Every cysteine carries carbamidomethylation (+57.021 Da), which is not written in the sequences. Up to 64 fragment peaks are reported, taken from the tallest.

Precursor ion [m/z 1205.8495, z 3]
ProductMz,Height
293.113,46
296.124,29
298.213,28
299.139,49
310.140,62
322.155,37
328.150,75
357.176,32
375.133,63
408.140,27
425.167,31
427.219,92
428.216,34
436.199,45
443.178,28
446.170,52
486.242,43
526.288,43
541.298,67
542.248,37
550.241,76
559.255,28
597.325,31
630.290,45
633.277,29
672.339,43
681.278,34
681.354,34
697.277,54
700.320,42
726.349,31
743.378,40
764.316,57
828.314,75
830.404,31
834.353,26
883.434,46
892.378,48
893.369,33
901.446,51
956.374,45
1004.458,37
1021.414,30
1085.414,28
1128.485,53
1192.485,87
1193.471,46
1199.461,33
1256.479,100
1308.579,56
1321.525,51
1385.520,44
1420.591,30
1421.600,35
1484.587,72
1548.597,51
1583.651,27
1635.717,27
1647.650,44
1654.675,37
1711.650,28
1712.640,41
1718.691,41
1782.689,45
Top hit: ALINEMASAYEDPTEVVAYYEGNEQMM(+15.99)NNM(+15.99)R
Confidence in the match: tentative
Runners-up: ALINEMASAYEDPTEVVAYYEGNEQM(+15.99)MNNM(+15.99)R [tentative]
Localization is not certain.
Organism: Aliivibrio salmonicida
Fragment assignments under the best match: 1256.479 = y10 | 427.219 = internal-PTEV | 1192.485 = y10-CH4SO | 550.241 = y4 | 328.150 = internal-PTE | 828.314 = y6 | 1484.587 = y12-CH4SO | 541.298 = b5 | 375.133 = internal-NEM | 310.140 = internal-PTE-H2O | 764.316 = y6-CH4SO | 1308.579 = b12 | 697.277 = y5 | 446.170 = internal-NEMA | 1321.525 = y11-CH4SO | 901.446 = b9 | 1548.597 = y12 | 892.378 = y7-CH4SO | 883.434 = b9-H2O | 1782.689 = y14 | 956.374 = y7 | 436.199 = y3 | 1385.520 = y11 | 1647.650 = y13-CH4SO | 672.339 = b6 | 486.242 = y4-CH4SO | 526.288 = internal-PTEVV | 1718.691 = y14-CH4SO | 1712.640 = y13 isotope | 743.378 = b7 | 322.155 = y2 | 1199.461 = y9 | 357.176 = internal-INE | 597.325 = internal-PTEVVA | 726.349 = b7-NH3 | 830.404 = b8 | 1021.414 = y8-CH4SO | 633.277 = y5-CH4SO | 1085.414 = y8 | 298.213 = b3 | 1711.650 = y13 | 443.178 = internal-EDPT | 1635.717 = b15 | 408.140 = internal-YED

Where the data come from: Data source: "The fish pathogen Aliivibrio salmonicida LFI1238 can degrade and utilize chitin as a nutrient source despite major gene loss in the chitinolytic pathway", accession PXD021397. The sample material stems from Aliivibrio salmonicida LFI1238. The sample: strain: LFI1238; medium: minimal medium with 1% beta-chitin as sole carbon source; time: mid-exponential phase. Proteolytic enzyme: trypsin. These are HCD spectra acquired on Q Exactive.